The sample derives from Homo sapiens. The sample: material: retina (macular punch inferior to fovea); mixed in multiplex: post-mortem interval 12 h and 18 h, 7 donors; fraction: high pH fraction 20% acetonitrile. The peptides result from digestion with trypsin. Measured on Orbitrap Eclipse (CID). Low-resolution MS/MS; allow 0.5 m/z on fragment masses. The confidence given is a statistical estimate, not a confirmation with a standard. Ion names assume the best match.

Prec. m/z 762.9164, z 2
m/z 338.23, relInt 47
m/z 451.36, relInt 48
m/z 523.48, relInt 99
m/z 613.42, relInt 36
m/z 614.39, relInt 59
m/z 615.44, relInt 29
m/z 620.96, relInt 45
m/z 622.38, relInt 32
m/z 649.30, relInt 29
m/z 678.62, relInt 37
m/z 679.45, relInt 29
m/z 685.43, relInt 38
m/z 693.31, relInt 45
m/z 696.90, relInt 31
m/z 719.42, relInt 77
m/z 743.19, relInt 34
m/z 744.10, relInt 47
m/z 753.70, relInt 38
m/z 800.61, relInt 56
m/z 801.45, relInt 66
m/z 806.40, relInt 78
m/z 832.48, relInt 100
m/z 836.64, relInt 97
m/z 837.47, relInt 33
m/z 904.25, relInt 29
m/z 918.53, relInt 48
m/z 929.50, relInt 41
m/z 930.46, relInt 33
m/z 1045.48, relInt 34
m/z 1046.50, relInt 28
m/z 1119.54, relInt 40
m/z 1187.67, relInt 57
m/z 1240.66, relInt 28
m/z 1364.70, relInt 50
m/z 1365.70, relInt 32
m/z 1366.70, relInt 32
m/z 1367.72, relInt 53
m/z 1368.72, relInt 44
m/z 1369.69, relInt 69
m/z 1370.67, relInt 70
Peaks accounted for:
- 338.23: y(2)+
- 693.31: y(5)+
- 719.42: b(4)+
- 753.70: p-H2O++
- 806.40: y(6)+
- 832.48: b(5)+
- 929.50: b(6)+
- 1119.54: y(9)+
- 1187.67: b(8)+
Putative peptide: (+304.21)-TLAELPEEYR
P(correct): 0.99
PTMs: a TMTpro tag on the N-terminus
Monoisotopic mass: 1523.8156 Da
Error: +1.7 ppm
Bond coverage: 5 of 9
From protein: tRNA wybutosine-synthesizing protein 5 (TYW5, A2RUC4)
Position in protein: 285-294
Protein's organism: Homo sapiens
Stretches of unproven order: L2-E4, Y9-R10